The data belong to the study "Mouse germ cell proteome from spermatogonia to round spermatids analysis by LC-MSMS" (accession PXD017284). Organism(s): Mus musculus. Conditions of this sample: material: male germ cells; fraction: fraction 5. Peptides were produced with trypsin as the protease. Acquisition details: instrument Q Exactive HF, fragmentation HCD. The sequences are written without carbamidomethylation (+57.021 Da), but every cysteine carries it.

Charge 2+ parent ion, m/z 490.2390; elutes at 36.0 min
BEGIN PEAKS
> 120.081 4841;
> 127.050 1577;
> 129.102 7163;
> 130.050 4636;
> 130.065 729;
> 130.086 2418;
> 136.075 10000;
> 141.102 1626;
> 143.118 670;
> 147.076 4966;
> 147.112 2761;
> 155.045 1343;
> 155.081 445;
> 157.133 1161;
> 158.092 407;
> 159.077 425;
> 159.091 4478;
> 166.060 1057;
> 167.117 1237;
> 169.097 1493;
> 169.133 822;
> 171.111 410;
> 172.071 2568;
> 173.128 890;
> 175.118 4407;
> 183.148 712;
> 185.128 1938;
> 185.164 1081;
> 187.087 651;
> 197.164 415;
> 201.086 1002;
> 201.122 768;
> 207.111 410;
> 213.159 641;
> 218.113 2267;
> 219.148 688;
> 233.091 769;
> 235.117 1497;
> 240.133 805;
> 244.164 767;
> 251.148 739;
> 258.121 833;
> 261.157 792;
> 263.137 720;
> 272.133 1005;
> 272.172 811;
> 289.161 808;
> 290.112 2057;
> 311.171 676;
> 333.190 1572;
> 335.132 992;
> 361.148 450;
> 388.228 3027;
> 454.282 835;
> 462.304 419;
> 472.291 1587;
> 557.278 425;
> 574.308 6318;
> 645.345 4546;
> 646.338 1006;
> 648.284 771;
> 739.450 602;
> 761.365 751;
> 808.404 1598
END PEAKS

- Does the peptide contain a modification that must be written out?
  Modifications to report: none.

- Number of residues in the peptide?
  A total of 8 residues.

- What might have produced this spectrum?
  {"GNYAWVNR": "99%"}

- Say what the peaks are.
  y1 = 175.118, y2 = 289.161, y3 = 388.228, y4 = 574.308, y5 = 645.345, y6 = 808.404, b2 = 172.071, b3 = 335.132, y1-NH3 = 158.092, y2-NH3 = 272.133, y4-NH3 = 557.278, b2-NH3 = 155.045, immonium Y = 136.075, immonium W = 159.091

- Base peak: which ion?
  m/z 136.075 is immonium Y: the immonium ion of tyrosine.

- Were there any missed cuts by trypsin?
  None were missed.

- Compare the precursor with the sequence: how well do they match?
  Theoretical m/z = 490.2409, thus error = -3.8 ppm.

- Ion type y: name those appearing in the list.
  y1, y2, y3, y4, y5 and y6.